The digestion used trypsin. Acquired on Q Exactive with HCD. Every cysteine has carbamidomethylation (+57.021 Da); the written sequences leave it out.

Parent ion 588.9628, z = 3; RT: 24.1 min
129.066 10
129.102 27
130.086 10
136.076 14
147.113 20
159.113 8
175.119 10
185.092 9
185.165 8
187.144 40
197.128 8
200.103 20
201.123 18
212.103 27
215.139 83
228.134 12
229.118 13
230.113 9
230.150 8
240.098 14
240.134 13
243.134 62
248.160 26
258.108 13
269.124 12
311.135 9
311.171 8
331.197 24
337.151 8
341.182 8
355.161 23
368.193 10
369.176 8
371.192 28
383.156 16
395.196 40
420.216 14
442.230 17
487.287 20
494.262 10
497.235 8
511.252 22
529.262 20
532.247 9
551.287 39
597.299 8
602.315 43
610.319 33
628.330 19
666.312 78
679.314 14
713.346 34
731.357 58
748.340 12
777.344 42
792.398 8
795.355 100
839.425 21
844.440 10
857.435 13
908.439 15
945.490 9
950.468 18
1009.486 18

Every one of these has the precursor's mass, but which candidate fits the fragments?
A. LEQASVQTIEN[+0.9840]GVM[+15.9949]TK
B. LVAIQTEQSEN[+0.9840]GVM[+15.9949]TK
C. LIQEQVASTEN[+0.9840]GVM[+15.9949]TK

Option A.

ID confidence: 99%
Fragment annotation: [(129.102, "y1-H2O"), (130.086, "y1-NH3"), (147.113, "y1"), (200.103, "internal QA"), (212.103, "internal QT-H2O"), (215.139, "a2"), (228.134, "internal VQ"), (230.113, "internal QT"), (230.150, "y2-H2O"), (240.098, "internal EQ-H2O"), (243.134, "b2"), (248.160, "y2"), (258.108, "internal EQ"), (331.197, "y3-CH4SO"), (371.192, "b3"), (395.196, "y3"), (442.230, "b4"), (487.287, "y5-CH4SO"), (494.262, "y4"), (511.252, "b5-H2O"), (529.262, "b5"), (551.287, "y5"), (602.315, "y6-CH4SO"), (610.319, "b6-H2O"), (628.330, "b6"), (666.312, "y6"), (731.357, "y7-CH4SO"), (777.344, "y7-H2O"), (795.355, "y7"), (839.425, "b8-H2O"), (844.440, "y8-CH4SO"), (857.435, "b8"), (908.439, "y8"), (945.490, "y9-CH4SO"), (1009.486, "y9")]